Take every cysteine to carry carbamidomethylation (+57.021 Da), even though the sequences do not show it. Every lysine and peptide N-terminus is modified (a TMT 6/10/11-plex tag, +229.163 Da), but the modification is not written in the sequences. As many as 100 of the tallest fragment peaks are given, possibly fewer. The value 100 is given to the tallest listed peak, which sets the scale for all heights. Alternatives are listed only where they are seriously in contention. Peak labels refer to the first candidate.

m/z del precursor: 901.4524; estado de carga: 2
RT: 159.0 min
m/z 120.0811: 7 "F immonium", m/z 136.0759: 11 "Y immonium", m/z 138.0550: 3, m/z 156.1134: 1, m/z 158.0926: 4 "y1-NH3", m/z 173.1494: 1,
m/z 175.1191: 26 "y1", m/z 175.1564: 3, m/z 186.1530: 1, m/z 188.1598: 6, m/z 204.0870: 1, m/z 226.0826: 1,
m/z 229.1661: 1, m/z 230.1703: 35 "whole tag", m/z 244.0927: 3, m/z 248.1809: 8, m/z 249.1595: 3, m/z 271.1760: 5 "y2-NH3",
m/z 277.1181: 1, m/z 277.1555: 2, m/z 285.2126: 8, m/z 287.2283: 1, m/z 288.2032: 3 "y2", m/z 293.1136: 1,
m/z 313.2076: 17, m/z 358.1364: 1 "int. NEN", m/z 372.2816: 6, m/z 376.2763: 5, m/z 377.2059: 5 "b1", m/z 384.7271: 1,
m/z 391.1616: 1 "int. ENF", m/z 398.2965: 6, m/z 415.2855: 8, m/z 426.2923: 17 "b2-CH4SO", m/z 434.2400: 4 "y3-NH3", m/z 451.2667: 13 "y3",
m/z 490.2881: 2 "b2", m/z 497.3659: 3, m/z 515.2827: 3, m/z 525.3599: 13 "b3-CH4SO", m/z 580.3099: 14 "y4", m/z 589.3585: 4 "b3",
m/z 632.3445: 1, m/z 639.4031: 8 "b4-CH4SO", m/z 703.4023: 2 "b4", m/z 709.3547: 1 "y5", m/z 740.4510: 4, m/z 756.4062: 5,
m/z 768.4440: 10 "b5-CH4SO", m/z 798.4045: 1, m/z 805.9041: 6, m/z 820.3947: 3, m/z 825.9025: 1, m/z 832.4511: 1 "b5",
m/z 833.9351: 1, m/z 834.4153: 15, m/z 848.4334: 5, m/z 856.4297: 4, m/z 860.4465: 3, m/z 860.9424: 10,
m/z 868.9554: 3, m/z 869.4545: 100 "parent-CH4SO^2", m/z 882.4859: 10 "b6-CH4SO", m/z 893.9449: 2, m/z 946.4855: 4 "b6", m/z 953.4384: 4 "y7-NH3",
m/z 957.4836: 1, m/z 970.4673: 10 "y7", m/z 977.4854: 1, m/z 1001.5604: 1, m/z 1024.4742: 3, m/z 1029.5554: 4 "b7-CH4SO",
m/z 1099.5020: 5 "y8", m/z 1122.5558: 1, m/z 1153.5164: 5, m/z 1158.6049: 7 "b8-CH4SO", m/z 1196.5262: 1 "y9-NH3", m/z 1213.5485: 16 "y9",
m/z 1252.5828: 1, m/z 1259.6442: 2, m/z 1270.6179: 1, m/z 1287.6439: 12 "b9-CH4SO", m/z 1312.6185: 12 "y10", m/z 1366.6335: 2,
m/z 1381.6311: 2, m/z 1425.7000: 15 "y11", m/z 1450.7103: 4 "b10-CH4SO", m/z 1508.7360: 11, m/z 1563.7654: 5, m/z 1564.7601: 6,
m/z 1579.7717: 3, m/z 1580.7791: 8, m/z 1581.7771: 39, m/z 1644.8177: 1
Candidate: M[+15.9949]LVNENFEEYLR (99%)
Modified residues: oxidation on M1
Chemical formula: C77[13C]4H125N18[15N]O25S
Precursor mass error: -0.9 ppm
Bonds covered: 11 of 11
Protein: Retinol-binding protein 1 (RBP1, P09455)
Position in protein: 11-22
Protein's organism: Homo sapiens
Residues whose order the peaks leave open: none

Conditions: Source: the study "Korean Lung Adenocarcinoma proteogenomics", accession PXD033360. Species of origin: Homo sapiens. Sample conditions: material: lung tissue; clinical group: never-smoker lung adenocarcinoma without EGFR or ALK alteration; extract: tryptic peptides, high-pH reversed-phase fraction, global proteome; fraction: 9. The proteins underwent trypsin digestion. Tandem mass spectra were obtained on Q Exactive by means of HCD fragmentation.